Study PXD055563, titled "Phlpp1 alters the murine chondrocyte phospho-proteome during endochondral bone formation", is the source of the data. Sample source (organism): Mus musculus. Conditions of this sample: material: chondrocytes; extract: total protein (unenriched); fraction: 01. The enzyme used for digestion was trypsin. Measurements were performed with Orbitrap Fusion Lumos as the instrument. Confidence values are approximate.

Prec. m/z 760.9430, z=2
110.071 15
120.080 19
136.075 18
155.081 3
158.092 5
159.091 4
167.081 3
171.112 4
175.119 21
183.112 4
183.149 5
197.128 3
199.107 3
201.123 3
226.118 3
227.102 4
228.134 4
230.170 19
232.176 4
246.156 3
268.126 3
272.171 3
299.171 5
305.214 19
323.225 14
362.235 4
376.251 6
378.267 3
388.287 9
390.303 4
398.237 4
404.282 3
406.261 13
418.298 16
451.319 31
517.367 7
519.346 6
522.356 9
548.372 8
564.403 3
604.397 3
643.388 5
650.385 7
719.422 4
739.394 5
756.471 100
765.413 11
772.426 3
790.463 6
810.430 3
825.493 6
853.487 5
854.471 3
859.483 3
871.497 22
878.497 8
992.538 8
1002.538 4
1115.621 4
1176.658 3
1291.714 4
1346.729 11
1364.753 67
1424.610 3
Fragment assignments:
| m/z | ion |
|---|---|
| 756.471 | y8 |
| 871.497 | y9 |
| 175.119 | y1 |
| 305.214 | whole tag |
| 406.261 | b1 |
| 765.413 | b4 |
| 992.538 | b7 |
| 878.497 | b5 |
| 650.385 | b3 |
| 519.346 | b2 |
| 158.092 | y1-17 |
| 643.388 | y7 |
| 299.171 | internal-GGLA |
| 228.134 | internal-LGG |
| 1002.538 | y10 |
| 1115.621 | y11 |
| 854.471 | y9-17 |
| 378.267 | a1 |
| 246.156 | y2 |
| 1176.658 | b9 |
Matches:
- [TMTpro]-TLMN[Deamidated]LGGLAVAR [99%]
Modified residues: a TMTpro tag on the N-terminus and deamidation on N4; Chemical formula: C60[13C]7H118N16[15N]2O19S; Matched intensity: 41%; Backbone bonds with an ion: 9 of 11; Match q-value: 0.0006; From protein: Transgelin-2 (Tagln2, Q9WVA4); Residues: 128-139; Organism: Mus musculus; Order not shown by the fragments: L8-A9